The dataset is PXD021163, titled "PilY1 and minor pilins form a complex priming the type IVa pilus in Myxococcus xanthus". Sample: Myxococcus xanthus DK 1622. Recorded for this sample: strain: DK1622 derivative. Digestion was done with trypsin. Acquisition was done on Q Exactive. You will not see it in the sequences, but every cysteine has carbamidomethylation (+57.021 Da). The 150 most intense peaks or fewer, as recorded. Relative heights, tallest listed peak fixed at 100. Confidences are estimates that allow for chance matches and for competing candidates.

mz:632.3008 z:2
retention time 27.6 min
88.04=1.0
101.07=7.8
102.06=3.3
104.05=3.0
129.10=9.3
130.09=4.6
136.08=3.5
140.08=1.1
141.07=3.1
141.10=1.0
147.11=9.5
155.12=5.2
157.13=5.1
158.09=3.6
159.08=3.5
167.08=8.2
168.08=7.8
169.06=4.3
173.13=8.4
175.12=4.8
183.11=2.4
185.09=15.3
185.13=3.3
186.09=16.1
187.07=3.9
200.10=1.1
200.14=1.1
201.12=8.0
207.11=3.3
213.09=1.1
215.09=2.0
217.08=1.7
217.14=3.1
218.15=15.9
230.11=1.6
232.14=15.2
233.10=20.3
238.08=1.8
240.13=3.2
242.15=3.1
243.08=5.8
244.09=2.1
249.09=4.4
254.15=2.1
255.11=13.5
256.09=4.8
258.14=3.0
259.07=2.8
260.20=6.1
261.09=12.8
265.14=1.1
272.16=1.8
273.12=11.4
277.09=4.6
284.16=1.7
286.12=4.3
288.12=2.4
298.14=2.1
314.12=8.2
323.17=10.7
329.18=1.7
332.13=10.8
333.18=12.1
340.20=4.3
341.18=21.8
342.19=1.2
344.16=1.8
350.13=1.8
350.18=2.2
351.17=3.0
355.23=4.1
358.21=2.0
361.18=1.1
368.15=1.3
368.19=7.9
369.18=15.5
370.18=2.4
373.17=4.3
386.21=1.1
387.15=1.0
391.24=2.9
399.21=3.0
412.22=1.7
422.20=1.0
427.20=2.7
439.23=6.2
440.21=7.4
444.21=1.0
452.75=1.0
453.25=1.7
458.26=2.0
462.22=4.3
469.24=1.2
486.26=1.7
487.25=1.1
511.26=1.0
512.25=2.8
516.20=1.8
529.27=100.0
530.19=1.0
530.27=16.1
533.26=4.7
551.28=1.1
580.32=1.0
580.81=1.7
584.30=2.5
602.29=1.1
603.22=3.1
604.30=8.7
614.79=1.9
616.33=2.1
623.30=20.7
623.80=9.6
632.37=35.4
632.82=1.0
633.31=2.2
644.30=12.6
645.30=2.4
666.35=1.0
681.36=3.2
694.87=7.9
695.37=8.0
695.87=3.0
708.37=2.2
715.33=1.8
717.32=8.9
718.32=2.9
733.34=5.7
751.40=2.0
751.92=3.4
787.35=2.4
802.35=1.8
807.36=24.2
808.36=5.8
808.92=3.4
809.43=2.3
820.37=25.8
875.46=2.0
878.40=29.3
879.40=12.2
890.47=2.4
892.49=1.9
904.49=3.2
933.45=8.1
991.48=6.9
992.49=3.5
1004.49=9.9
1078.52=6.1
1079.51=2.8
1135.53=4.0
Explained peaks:
- 88.04: D immonium
- 101.07: a1
- 102.06: E immonium
- 136.08: Y immonium
- 157.13: internal IA-CO
- 158.09: a2
- 159.08: internal EG-CO
- 168.08: b2-H2O
- 169.06: b2-NH3
- 173.13: internal SI-CO
- 175.12: y1
- 183.11: internal SI-H2O
- 185.09: internal DP-CO
- 185.13: internal IA
- 186.09: b2
- 187.07: internal EG
- 201.12: internal SI
- 213.09: internal DP
- 232.14: y2
- 240.13: internal GSI-H2O
- 254.15: internal SIA-H2O
- 255.11: b3-H2O
- 256.09: b3-NH3
- 258.14: internal GSI
- 272.16: internal SIA
- 273.12: b3
- 298.14: internal PAE
- 329.18: internal GSIA
- 344.16: y3-NH3
- 350.13: internal AYD
- 358.21: a4
- 361.18: y3
- 368.19: b4-H2O
- 369.18: b4-NH3
- 370.18: b4-NH3+i
- 386.21: b4
- 439.23: b5-H2O
- 440.21: b5-NH3
- 511.26: y5-H2O
- 512.25: y5-NH3
- 529.27: y5
- 530.27: y5+i
- 602.29: b6-H2O
- 623.30: precursor-H2O²⁺
- 623.80: precursor-H2O²⁺+i
- 644.30: y6
- 645.30: y6+i
- 717.32: b7-H2O
- 718.32: b7-H2O+i
- 807.36: y7
- 808.36: y7+i
- 878.40: y8
- 879.40: y8+i
- 991.48: y9
- 992.49: y9+i
- 1078.52: y10
- 1079.51: y10+i
- 1135.53: y11
Hits:
- QGSIAYDPAEGR - 99%
Monoisotopic mass: 1262.5891 Da | Precursor error: -1.6 ppm | Backbone bonds with an ion: 10 of 11 | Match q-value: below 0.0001 | Residues the ladder does not order: P8-A9